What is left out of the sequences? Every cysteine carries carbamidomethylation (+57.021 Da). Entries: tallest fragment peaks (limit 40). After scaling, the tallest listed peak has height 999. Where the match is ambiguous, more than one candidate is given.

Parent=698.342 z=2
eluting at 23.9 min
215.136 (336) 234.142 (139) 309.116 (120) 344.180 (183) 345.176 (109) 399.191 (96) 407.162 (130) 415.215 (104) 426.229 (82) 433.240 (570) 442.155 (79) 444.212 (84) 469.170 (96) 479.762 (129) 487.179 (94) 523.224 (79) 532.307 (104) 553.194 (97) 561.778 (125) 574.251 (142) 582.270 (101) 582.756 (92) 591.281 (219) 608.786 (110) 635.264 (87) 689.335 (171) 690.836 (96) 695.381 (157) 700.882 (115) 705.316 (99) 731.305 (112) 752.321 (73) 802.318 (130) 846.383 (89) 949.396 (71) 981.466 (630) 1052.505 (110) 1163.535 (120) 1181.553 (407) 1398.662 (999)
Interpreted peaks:
y_9	981.466
y_4	433.240
y_11	1181.553
b_2	215.136
y_11 2+	591.281
b_3	344.180
parent-H2O 2+	689.335
y_6	695.381
y_2	234.142
y_11-H2O	1163.535
y_10	1052.505
y_3-NH3	345.176
b_4	415.215
y_5	532.307
y_11-H2O 2+	582.270
y_11-NH3 2+	582.756
Proposed peptides: {"TLEAGNDYVAQSK": 0.99}
Elemental formula: C59H94N16O23
Theoretical neutral mass: 1394.6678 Da
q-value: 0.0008
Measured neutral mass: 1394.669 Da
Order not fixed by the main ion series: T1-L2, G5-D7, A10-Q11, S12-K13

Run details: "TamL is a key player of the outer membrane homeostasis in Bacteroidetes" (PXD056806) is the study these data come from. Sample source (organism): Flavobacterium johnsoniae. The sample: medium: CYE medium. The protein sample was treated with trypsin for digestion. Spectra from timsTOF Pro.